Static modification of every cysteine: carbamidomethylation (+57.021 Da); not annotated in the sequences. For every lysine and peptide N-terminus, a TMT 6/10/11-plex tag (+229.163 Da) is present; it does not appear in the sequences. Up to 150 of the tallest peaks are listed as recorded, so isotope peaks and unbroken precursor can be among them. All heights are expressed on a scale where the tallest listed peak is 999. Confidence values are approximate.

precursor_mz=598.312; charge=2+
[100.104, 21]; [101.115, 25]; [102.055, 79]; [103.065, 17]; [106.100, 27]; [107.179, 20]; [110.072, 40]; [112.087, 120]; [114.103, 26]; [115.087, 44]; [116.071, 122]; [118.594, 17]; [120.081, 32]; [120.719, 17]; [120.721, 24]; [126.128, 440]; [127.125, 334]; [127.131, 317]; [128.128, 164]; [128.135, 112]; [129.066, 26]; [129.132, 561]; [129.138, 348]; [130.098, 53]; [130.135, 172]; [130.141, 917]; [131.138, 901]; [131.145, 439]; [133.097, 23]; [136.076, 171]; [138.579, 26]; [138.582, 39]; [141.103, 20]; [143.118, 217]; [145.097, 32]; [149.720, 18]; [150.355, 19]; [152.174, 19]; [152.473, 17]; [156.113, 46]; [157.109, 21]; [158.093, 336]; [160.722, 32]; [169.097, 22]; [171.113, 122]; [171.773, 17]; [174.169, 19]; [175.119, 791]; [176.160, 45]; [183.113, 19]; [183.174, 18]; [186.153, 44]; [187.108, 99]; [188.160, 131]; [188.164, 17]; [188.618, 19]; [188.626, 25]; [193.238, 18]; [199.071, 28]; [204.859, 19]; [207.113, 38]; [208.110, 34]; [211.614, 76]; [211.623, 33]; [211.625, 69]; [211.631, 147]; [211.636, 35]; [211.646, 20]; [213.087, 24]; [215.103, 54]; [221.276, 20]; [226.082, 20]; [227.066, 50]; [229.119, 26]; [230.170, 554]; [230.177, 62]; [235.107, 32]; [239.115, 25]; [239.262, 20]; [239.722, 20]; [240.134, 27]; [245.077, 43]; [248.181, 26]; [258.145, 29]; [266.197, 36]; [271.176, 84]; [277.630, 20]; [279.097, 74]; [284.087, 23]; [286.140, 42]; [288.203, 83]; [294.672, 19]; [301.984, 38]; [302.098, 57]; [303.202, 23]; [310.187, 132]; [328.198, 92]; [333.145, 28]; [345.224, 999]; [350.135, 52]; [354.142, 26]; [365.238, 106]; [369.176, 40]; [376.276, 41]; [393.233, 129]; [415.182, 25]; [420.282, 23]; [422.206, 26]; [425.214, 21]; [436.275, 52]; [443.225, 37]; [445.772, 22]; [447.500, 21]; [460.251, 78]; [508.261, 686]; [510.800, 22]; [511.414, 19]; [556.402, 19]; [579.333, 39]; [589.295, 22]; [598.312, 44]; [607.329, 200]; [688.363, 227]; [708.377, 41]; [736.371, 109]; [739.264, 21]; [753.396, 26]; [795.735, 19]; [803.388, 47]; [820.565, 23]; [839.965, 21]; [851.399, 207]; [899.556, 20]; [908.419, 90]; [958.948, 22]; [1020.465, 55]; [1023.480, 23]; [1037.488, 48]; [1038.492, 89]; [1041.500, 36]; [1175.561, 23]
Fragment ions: 102.06 imm(E); 112.09 imm(R-NH3); 126.13 tag reporter; 127.13 tag reporter; 127.13 tag reporter; 128.13 tag reporter; 128.14 tag reporter; 129.13 tag reporter; 129.14 tag reporter; 130.14 tag reporter; 130.14 tag reporter; 131.14 tag reporter; 131.15 tag reporter; 136.08 imm(Y); 143.12 internal-GL-CO; 157.11 y1-H2O; 158.09 y1-NH3; 171.11 internal-GL; 175.12 y1; 187.11 internal-DV-CO; 215.10 internal-DV; 227.07 internal-ED-H2O; 229.12 internal-VE; 230.17 intact tag; 245.08 internal-ED; 271.18 y2-NH3; 284.09 internal-EDG-H2O; 286.14 internal-DGL; 288.20 y2; 302.10 internal-EDG; 328.20 y3-NH3; 345.22 y3; 365.24 a1; 393.23 b1; 415.18 internal-EDGL; 443.23 y4-NH3; 460.25 y4; 508.26 b2; 579.33 a3; 589.30 y5; 598.31 precursor^2; 607.33 b3; 688.36 y6; 708.38 a4; 736.37 b4; 803.39 y7; 851.40 b5; 908.42 b6
Peptide call: YDVEDGLR
Probability: 99%
Runners-up: none
Calculated monoisotopic mass: 1194.6084 Da | Explained intensity: 77% | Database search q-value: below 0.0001 | Measured neutral mass: 1194.609 Da | Order taken from the database: none

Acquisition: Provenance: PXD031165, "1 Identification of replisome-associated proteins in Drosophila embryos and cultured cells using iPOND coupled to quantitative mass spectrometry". The sample material stems from Drosophila melanogaster. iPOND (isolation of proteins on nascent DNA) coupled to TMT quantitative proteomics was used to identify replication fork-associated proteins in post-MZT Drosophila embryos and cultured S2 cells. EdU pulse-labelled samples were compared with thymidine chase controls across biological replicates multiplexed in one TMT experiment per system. The sample: material: whole embryos; time: 3-5 h after egg laying (post-MZT); extract: iPOND streptavidin pull-down of EdU-labelled nascent chromatin; multiplexed conditions: EdU pulse and thymidine chase replicates. The proteins had been digested by trypsin. Fragmentation mode: HCD.